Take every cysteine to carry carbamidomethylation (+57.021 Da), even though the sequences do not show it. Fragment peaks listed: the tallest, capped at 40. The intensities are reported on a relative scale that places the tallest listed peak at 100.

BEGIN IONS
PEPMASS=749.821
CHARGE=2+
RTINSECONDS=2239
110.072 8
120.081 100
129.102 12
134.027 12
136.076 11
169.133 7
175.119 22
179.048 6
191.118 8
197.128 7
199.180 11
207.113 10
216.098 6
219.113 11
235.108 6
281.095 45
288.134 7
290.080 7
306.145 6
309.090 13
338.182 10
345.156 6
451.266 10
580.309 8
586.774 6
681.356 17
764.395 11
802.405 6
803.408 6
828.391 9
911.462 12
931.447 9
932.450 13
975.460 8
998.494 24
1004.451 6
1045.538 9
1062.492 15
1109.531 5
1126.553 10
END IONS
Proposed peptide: FCQ[Deamidated]SFM[Oxidation]TELYR - 30%
Precursor neutral mass: 1497.627 Da
Annotation:
imm F: 120.081
y8-CH4SO: 998.494
y1: 175.119
y5: 681.356
y8: 1062.492
y7-CH4SO: 911.462
y6-CH4SO: 764.395
imm Y: 136.076
y2: 338.182
y3: 451.266
int(SF-CO): 207.113
y6: 828.391
y4: 580.309
y7: 975.460
int(CQ[Deamidated]): 290.080
int(SF): 235.108

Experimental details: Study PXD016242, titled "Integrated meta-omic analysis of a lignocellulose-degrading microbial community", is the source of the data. Recorded for this sample: organism: SEM1b microbial consortium (Ruminiclostridium thermocellum, Coprothermobacter proteolyticus, Methanothermobacter thermautotrophicus and others); material: cells from culture; medium: spruce cellulose medium; time: 23 h. Digestion protease: trypsin. Fragment spectra were generated by HCD and measured on Q Exactive.